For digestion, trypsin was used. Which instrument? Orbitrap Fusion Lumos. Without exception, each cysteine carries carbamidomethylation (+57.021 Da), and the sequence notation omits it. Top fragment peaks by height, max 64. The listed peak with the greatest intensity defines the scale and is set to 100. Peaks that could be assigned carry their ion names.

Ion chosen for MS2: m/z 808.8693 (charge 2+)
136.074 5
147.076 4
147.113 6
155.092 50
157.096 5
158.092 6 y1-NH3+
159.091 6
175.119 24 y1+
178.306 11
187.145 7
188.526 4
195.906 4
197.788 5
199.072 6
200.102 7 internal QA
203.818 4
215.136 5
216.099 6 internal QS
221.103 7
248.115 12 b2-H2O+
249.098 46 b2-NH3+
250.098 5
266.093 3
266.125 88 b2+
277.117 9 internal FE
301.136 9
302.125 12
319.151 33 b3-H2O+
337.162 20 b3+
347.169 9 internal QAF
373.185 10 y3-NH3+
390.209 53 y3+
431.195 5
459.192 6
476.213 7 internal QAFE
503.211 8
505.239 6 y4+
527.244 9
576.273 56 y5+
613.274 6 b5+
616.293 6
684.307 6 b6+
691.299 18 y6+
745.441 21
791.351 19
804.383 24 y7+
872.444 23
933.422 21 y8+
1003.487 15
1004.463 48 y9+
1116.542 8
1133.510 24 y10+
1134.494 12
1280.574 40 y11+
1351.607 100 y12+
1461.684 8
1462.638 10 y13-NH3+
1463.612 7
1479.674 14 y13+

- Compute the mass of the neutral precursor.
  Neutral mass = 2 × (m/z − 1.00728) = 1615.724 Da.

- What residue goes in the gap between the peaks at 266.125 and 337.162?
  The gap equals 71.037 and corresponds to alanine (A), which has a residue mass of 71.037.

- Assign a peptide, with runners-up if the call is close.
  HQAFEAELN[Deamidated]AN[Deamidated]QSR, probability 99%

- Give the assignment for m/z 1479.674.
  Ion: y13+. m/z: 1479.674. Corresponds to the last 13 residues (QAFEAELNANQSR), charge 1+.

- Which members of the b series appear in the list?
  b2, b3, b5 and b6.

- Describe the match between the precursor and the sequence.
  The m/z calculates to 808.8686, so the error is +0.9 ppm.

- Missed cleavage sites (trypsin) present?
  Missed cleavages: none.